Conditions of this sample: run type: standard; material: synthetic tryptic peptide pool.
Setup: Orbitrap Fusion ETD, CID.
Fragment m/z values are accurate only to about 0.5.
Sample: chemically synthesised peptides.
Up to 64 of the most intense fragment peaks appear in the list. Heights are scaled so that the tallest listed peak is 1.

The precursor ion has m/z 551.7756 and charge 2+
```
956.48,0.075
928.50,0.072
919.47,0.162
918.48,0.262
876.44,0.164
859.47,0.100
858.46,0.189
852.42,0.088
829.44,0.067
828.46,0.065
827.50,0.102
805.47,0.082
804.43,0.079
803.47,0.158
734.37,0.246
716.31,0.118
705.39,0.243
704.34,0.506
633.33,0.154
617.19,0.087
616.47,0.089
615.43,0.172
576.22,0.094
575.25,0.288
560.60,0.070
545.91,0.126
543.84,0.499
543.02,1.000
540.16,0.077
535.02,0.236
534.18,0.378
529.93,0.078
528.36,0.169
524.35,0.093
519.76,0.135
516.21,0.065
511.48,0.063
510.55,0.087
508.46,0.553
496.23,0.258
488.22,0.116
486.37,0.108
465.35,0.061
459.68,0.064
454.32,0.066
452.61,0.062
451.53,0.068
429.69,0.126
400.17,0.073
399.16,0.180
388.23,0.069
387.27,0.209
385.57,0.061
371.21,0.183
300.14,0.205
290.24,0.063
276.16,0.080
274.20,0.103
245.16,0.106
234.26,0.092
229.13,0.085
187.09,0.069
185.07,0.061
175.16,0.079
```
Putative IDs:
- DENEEVIVR - 99%
Modifications: none
Theoretical neutral mass: 1101.5302 Da
Matched intensity: 28%
Bonds covered: 6 of 8
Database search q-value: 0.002
Specificity: one end was not made by the enzyme
Stretches of unproven order: D1-E2, N3-E4
Matched peaks: 175.16 y1; 274.20 y2; 387.27 y3; 486.37 y4; 615.43 y5; 858.46 y7; 429.69 y7^2; 245.16 b2; 488.22 b4; 617.19 b5; 716.31 b6; 829.44 b7; 928.50 b8; 543.02 p-18^2; 388.23 y3+i; 616.47 y5+i; 859.47 y7+i